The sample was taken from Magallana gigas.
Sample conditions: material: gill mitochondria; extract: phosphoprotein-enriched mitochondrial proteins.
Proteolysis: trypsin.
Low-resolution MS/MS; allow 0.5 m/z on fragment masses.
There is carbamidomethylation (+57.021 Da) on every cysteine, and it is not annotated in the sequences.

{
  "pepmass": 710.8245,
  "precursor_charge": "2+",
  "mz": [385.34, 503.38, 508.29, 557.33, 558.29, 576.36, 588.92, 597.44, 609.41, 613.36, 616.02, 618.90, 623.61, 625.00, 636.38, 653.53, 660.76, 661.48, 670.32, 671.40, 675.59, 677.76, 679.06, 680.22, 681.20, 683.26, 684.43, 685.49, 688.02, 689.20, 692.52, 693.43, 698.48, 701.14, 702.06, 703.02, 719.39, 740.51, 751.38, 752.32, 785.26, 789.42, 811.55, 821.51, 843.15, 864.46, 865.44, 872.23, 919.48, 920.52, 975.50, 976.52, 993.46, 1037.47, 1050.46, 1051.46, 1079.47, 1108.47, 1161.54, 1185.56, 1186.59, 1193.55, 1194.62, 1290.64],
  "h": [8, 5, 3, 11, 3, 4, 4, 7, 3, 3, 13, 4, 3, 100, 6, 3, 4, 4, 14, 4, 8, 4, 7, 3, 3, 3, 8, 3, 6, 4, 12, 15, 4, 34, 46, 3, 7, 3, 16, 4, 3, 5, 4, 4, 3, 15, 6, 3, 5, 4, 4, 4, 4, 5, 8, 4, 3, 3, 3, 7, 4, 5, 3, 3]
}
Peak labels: 636.38 y5, 751.38 y6 +D, 864.46 y7 +I, 993.46 y8 +E, 1050.46 y9 +G, 625.00 y11^2 +PT, 557.33 b6, 670.32 b7 +I, 785.26 b8 +D, 975.50 y8-H2O, 616.02 y11-H2O^2, 702.06 prec-H2O^2, 558.29 b6 isotope, 671.40 b7 isotope, 752.32 y6 isotope, 865.44 y7 isotope, 1051.46 y9 isotope
Best hit: GDPTGEIDSCTLR
Posterior probability: 99%
Formula: C56H93N17O24S
Calculated monoisotopic mass: 1419.6300 Da
Matched intensity: 51%
Order not fixed by the main ion series: G1-D2, P3-T4, S9-R13